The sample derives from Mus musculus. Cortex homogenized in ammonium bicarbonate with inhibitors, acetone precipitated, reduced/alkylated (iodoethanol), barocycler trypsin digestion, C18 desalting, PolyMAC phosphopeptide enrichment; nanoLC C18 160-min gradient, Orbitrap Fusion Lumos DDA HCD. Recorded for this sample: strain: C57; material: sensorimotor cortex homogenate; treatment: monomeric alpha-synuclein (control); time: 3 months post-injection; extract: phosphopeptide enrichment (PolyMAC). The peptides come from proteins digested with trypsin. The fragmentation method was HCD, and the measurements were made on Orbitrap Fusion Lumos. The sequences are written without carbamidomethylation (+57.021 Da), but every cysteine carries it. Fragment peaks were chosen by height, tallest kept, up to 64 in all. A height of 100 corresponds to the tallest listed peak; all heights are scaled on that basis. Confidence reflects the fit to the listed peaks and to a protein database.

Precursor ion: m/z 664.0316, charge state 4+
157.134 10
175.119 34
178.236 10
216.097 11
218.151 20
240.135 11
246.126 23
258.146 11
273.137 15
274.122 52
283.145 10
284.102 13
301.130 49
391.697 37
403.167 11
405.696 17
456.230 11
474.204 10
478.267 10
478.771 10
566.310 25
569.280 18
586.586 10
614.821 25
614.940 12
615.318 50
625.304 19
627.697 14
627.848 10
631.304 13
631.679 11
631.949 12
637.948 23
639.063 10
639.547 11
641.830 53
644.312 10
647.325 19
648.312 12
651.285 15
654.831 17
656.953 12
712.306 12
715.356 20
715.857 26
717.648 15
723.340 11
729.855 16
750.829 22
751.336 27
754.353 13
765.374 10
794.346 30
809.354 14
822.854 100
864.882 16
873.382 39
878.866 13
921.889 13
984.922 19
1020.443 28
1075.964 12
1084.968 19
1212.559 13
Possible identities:
1. ICLEAGS(+79.97)PTGSGDQSSRGEDAEGHR [very high]
PTMs: phosphorylation on S7 | Error: +3.8 ppm | Share of listed intensity explained: 38% | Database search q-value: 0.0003 | Protein match: APC membrane recruitment protein 2 (Amer2, Q8CCJ4) | Protein positions: 274-298 | Taxon: Mus musculus | Measured neutral mass: 2652.097 Da | Stretches of unproven order: I1-C2, L3-G6, G12-D20, A21-H24
Peak assignments:
ion	m/z
y1	175.119
a2	246.126
b2	274.122
int(CLE)	403.167
int(CLEA)	474.204
y5	569.280
y18^3	614.940
parent-98^4	639.547
b6	644.312
y14^2	750.829
y14^2 iso1	751.336
y15^2	794.346
y16^2	822.854
y17^2	873.382
y18^2	921.889
y20-98^2	984.922
y21-98^2	1020.443
y22-98^2	1084.968